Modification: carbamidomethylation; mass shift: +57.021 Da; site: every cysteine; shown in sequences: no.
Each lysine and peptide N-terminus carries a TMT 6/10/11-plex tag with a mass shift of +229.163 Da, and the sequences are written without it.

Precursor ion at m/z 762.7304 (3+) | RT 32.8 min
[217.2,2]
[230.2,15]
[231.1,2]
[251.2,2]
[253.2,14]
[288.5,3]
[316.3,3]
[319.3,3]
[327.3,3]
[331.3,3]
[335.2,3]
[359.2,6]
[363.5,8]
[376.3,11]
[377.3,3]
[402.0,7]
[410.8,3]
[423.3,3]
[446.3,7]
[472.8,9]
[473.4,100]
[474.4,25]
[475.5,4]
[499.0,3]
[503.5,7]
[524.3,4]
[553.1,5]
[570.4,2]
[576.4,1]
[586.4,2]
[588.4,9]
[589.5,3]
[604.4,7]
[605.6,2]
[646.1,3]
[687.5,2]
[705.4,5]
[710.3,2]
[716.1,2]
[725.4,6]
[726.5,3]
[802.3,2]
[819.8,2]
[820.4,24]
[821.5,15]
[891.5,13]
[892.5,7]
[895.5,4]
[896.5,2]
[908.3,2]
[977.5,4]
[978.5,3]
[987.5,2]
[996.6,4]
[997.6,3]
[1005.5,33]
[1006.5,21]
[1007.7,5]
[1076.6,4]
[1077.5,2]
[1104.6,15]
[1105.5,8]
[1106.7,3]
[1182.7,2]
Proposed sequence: ESGTTDANVWTGLHDPK (prob. 99%)
Mods: only the fixed ones; Monoisotopic mass: 2285.1694 Da; Precursor error: +0.0 ppm; Intensity explained: 67%; Cleavages seen: 14 of 16; Protein: Lithostathine-1 (Reg1, P43137); Position in protein: 89-105; Species: Mus musculus; Residues whose order the peaks leave open: G3-T4, G12-L13
Ions assigned: 331.3 -> a1, 359.2 -> b1, 363.5 -> y4 2+, 376.3 -> y1, 377.3 -> y1 M+1, 446.3 -> b2, 473.4 -> y2, 474.4 -> y2 M+1, 588.4 -> y3, 589.5 -> y3 M+1, 604.4 -> b4, 646.1 -> b10 2+, 705.4 -> b5, 725.4 -> y4, 726.5 -> y4 M+1, 820.4 -> b6, 891.5 -> b7, 895.5 -> y6, 896.5 -> y6 M+1, 996.6 -> y7, 997.6 -> y7 M+1, 1005.5 -> b8, 1006.5 -> b8 M+1, 1104.6 -> b9, 1105.5 -> b9 M+1, 1182.7 -> y8

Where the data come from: In terms of species, the sample is from Mus musculus. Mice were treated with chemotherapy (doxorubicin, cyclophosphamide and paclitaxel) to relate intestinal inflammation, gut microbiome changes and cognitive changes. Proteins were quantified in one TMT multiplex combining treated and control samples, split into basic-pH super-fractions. For digestion, trypsin was used. Note that the instrument was Orbitrap Eclipse. MS2 resolution: low (0.5 m/z tolerance).